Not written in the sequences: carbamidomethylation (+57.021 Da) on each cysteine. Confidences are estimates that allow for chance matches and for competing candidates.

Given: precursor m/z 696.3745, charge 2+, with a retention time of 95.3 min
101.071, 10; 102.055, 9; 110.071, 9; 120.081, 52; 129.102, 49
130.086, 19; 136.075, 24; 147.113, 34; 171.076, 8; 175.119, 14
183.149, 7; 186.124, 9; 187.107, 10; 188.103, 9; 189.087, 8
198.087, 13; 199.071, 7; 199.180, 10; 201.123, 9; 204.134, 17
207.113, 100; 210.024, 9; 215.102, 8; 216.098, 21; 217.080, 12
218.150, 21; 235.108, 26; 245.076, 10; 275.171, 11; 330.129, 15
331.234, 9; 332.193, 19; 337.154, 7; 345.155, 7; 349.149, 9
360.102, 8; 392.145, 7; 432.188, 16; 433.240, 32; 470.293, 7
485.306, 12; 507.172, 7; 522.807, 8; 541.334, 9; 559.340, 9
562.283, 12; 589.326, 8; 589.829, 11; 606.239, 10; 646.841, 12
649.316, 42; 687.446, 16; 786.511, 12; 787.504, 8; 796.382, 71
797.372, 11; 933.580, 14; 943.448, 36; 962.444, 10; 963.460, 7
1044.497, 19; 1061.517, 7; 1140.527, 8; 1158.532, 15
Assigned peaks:
mz,ion
147.113,y1+
218.150,y2+
331.234,y3+
559.340,y5+
687.446,y6+
786.511,y7+
933.580,y8+
589.326,y10++
646.841,y11++
215.102,b2+
330.129,b3+
606.239,b5+
962.444,b8+
1061.517,b9+
129.102,y1-H2O+
130.086,y1-NH3+
201.123,y2-NH3+
541.334,y5-H2O+
522.807,y9-H2O++
1044.497,b9-NH3+
187.107,a2+
360.102,DDE internal
392.145,DEF internal
470.293,KEVL internal
507.172,DDEF internal
102.055,E immonium
120.081,F immonium
Potential peptides: {"VDDEFVKEVLAK": "99%"}
Modified residues: none | Error: +0.0 ppm | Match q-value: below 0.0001 | Order taken from the database: none

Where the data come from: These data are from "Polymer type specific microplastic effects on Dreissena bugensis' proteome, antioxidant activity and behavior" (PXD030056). Sample: Dreissena rostriformis bugensis. Sample details: material: digestive gland. Enzyme used for proteolysis: trypsin. Spectra from Q Exactive HF-X.